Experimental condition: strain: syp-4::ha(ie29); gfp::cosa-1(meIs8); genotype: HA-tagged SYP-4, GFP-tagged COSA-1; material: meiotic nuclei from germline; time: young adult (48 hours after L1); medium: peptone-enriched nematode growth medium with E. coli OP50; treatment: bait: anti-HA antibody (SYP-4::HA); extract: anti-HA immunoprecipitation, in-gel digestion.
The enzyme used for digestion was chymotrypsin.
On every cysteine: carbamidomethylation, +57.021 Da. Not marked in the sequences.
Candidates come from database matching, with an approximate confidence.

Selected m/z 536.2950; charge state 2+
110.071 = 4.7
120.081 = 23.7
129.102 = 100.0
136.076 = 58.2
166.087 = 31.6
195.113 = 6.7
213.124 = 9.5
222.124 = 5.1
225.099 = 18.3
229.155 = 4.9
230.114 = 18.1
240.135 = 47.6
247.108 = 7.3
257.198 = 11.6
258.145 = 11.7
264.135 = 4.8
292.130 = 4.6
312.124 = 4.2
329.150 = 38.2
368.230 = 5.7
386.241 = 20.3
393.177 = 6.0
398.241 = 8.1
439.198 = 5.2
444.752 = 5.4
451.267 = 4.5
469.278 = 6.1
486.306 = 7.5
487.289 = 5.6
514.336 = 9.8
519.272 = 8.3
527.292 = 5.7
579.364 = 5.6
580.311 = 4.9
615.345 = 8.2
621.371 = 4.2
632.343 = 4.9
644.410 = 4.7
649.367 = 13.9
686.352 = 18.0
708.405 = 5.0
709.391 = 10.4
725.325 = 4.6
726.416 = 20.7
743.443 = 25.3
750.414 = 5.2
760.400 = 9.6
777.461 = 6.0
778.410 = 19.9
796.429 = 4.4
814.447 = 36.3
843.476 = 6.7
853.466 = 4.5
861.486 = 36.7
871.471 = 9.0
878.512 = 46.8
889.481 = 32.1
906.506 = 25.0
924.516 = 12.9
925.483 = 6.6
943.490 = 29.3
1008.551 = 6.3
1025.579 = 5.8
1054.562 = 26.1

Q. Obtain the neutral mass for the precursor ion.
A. It comes to 1070.575 Da, via (m/z − 1.00728) × 2.

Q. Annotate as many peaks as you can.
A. 166.087 -> y1 | 329.150 -> y2 | 686.352 -> y5 | 814.447 -> y6 | 943.490 -> y7 | 258.145 -> b2 | 386.241 -> b3 | 514.336 -> b4 | 743.443 -> b6 | 906.506 -> b7 | 439.198 -> y3-H2O | 796.429 -> y6-H2O | 925.483 -> y7-H2O | 240.135 -> b2-H2O | 368.230 -> b3-H2O | 726.416 -> b6-NH3 | 889.481 -> b7-NH3 | 444.752 -> b7-H2O++ | 878.512 -> a7 | 527.292 -> precursor-H2O++ | 230.114 -> int(TQ) | 257.198 -> int(KK) | 264.135 -> int(QY-CO) | 292.130 -> int(QY) | 393.177 -> int(TQY) | 486.306 -> int(KKTQ) | 487.289 -> int(EKKT) | 120.081 -> imm(F) | 136.076 -> imm(Y)

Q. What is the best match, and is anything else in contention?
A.
1. KEKKTQYF, probability 0.99

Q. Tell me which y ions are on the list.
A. y1, y2, y5, y6 and y7.

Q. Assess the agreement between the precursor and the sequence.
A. Calculation gives m/z 536.2953, hence an error of -0.6 ppm.

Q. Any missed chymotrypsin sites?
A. 1 in total, after Y7.